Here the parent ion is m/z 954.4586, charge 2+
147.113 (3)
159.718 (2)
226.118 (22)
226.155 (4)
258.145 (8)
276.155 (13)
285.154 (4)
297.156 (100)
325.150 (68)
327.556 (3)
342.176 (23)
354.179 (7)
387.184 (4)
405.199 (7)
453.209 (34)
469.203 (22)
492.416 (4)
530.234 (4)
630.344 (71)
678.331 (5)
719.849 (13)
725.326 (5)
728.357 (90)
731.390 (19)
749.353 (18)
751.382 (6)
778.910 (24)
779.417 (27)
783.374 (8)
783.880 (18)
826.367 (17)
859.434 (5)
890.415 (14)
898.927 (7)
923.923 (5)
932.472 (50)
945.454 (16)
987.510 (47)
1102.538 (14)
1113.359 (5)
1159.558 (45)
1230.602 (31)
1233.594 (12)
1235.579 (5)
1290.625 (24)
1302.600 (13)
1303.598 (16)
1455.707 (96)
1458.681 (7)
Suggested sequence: (-17.03)-QGGVQPQAGDGAQTPKEEK
Conf.: 99%
Modified residues: cyclisation to pyroglutamate on the N-terminus; Elemental formula: C79H126N24O31; Calculated mass: 1906.9021 Da; Explained intensity: 76%; Source protein: E3 ubiquitin-protein ligase TRIM56 (TRIM56, Q9BRZ2); Residues: 405-423; Precursor neutral mass: 1906.903 Da; Residues whose order the peaks leave open: Q1-V4, P6-Q7, G11-Q13, P15-K16
Peak assignments:
297.156,a4
1455.707,y14
728.357,y14 2+
630.344,y5
325.150,b4
987.510,y9
1159.558,y11
453.209,b5
1230.602,y12
342.176,int. GGVQ
469.203,int. PQAGD
226.118,int. QP
731.390,y6
749.353,b8
783.880,y15-NH3 2+
945.454,p-H2O 2+
1102.538,y10
276.155,y2
719.849,y14-NH3 2+
258.145,y2-H2O
783.374,y15-H2O 2+
354.179,int. QPQ
405.199,y3
387.184,y3-H2O
285.154,int. GVQ
226.155,int. PK
147.113,y1

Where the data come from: The sample derives from Homo sapiens. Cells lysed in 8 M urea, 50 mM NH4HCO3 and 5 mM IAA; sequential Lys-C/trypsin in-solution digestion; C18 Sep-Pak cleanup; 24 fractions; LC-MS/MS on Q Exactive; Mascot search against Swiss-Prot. Sample details: run type: fraction series; strain: MHCC97H; material: cells; health: hepatocellular carcinoma; method: Q Exactive, data-dependent LC-MS/MS; fraction: fraction 14. Fragmentation used: HCD.